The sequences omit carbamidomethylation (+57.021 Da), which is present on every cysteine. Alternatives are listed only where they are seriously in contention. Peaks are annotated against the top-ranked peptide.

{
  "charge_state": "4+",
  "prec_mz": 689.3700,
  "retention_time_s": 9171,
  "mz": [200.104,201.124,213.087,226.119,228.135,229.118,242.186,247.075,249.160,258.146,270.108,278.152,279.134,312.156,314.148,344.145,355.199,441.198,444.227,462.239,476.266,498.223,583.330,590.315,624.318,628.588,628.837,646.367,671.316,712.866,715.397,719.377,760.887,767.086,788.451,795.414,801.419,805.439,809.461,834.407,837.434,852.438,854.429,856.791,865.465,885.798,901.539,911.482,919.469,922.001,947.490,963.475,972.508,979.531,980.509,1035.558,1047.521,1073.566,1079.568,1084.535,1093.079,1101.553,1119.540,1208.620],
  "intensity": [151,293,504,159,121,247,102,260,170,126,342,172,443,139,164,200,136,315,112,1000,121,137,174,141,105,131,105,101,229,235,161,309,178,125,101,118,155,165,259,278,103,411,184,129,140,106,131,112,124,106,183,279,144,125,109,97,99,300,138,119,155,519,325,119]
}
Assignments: 226.119 [b3-H2O], 258.146 [internal ASV], 270.108 [internal GPD], 278.152 [y2], 344.145 [internal DLD], 355.199 [internal GPSL], 441.198 [internal PDLD], 444.227 [y4-H2O], 462.239 [y4], 624.318 [y12++], 719.377 [y7], 801.419 [y16++], 809.461 [b16-NH3++], 834.407 [y8], 837.434 [y24+++], 865.465 [y17++], 922.001 [y18++], 947.490 [y9], 1035.558 [y20++], 1093.079 [y21++], 1119.540 [y11]
Call: VSGPDLDLNLKGPSLKGDLDASVPSMK with an M+1 precursor
Probability correct: 0.90
Runners-up: none in contention
Formula: C119H201N31O41S | Calculated monoisotopic mass: 2752.4317 Da | Share of listed intensity explained: 37% | Taxon: Homo sapiens

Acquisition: The material is from Homo sapiens. The sample: material: colon mucosa biopsy (sigmoid); clinical group: ulcerative colitis (non-inflamed tissue); method: nanoLC C18, Q Exactive Plus, positive DDA, label-free. enzyme=trypsin. Fragmentation was done with HCD.